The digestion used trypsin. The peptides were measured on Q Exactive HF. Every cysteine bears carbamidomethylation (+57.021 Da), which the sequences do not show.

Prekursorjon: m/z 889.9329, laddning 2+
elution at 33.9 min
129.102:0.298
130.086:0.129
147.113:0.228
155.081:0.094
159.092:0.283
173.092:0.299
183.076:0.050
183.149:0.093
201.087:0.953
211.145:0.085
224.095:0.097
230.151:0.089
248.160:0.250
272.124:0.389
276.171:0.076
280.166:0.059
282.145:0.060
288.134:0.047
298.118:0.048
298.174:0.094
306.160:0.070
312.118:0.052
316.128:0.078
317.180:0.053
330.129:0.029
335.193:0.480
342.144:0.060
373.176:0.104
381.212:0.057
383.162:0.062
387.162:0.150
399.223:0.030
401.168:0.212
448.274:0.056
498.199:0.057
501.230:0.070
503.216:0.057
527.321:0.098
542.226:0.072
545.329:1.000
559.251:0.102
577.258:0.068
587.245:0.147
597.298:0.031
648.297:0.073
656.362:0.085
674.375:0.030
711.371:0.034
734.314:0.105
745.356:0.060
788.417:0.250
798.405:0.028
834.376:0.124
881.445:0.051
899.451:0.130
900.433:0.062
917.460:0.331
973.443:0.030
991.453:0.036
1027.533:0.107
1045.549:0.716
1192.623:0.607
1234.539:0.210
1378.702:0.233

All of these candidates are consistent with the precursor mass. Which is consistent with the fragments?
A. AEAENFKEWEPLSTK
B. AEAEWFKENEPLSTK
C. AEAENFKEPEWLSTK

Answer: B
Count the b and y ions that match: 11 for A, 18 for B and 8 for C.

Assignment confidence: very high, 99%
Annotation:
y5	545.329
b2	201.087
y9	1045.549
y10	1192.623
y3	335.193
b3	272.124
y8	917.460
a2	173.092
y1-H2O	129.102
Imm-W	159.092
y2	248.160
y7	788.417
y11	1378.702
y1	147.113
b4	401.168
b10	1234.539
b5	587.245
y8-H2O	899.451
y1-NH3	130.086
b6	734.314
a5	559.251
y5-H2O	527.321
internal-PLS	298.174
internal-PL-CO	183.149
y2-H2O	230.151
internal-PL	211.145
y6-H2O	656.362
internal-EW	316.128
internal-FK	276.171
internal-KENE	501.230
y8-NH3	900.433
internal-PLS-H2O	280.166
y4	448.274
y3-H2O	317.180
internal-EAE-H2O	312.118
b2-H2O	183.076
internal-EW-H2O	298.118
internal-EW-CO	288.134
b8	991.453
y6	674.375
internal-PLST	399.223
b8-H2O	973.443
internal-EAE	330.129